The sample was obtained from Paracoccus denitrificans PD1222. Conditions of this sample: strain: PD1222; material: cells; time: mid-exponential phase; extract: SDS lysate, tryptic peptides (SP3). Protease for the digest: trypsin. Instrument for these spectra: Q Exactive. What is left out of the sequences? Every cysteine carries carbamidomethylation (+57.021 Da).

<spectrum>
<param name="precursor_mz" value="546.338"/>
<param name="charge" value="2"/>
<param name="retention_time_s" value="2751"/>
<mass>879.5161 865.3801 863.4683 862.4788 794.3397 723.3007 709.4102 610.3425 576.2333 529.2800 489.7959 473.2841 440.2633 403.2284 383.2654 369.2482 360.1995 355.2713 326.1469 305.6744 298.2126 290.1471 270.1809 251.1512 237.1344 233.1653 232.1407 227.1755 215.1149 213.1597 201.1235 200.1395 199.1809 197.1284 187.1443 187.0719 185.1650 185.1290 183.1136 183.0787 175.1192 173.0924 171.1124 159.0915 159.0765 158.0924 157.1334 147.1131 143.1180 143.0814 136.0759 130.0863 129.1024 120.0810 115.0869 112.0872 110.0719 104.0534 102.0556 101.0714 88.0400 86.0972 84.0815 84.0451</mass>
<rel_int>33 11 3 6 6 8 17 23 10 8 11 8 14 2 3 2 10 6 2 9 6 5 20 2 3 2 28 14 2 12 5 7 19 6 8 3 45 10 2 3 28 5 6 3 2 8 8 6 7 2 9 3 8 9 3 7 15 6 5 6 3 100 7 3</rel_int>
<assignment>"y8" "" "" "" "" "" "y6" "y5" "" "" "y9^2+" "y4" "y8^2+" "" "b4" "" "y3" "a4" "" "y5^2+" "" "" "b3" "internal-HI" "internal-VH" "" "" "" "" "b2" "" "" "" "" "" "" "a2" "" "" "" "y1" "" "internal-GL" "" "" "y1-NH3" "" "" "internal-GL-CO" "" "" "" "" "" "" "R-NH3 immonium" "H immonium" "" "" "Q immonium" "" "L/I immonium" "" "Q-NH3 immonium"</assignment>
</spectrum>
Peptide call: IVGLVHIGQR
Estimated confidence: 0.99
Mods: none
Elemental formula: C49H86N16O12
Intensity explained: 61%
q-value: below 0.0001
Protein's organism: Paracoccus denitrificans
Observed mass: 1090.661 Da
Probably co-isolated: ILAAFGGGDDR (2+), giving 227.1755 is b2, 290.1471 is y2, 298.2126 is b3, 369.2482 is b4, 576.2333 is y6, 723.3007 is y7, 794.3397 is y8, 865.3801 is y9